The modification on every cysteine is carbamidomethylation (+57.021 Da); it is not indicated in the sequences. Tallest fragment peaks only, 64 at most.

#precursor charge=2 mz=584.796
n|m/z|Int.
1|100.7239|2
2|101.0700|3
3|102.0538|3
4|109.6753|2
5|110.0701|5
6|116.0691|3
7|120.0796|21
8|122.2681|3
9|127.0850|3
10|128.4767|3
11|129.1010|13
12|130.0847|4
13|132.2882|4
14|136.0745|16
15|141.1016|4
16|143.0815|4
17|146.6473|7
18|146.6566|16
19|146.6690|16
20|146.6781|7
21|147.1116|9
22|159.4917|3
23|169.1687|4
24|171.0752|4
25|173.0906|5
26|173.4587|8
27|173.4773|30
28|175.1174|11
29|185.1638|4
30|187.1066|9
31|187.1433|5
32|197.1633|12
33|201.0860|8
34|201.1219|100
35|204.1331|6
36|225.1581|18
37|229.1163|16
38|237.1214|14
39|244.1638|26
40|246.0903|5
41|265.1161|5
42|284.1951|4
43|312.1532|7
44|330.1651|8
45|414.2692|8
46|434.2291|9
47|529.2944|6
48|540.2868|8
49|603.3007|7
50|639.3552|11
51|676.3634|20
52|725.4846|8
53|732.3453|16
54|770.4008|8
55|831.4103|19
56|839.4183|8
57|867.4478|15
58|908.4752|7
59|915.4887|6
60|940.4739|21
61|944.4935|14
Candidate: DITYFDGLPK
Est. probability: 99%
Modified residues: none | Molecular formula: C55H81N11O17 | Theoretical neutral mass: 1167.5812 Da | Precursor neutral mass: 1167.577 Da | Residues whose order the peaks leave open: D1-I2, G7-L8
Annotation:
m/z 120.0796: F immonium
m/z 129.1010: y1-H2O+
m/z 130.0847: y1-NH3+
m/z 136.0745: Y immonium
m/z 147.1116: y1+
m/z 201.1219: a2+
m/z 229.1163: b2+
m/z 237.1214: internal TY-CO
m/z 244.1638: y2+
m/z 265.1161: internal TY
m/z 312.1532: b3-H2O+
m/z 330.1651: b3+
m/z 414.2692: y4+
m/z 529.2944: y5+
m/z 676.3634: y6+
m/z 839.4183: y7+
m/z 940.4739: y8+

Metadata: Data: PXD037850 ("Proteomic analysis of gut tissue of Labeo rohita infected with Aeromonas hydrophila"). Origin (species): Labeo rohita. Digest: trypsin. Instrument = Orbitrap Fusion; fragmentation = HCD.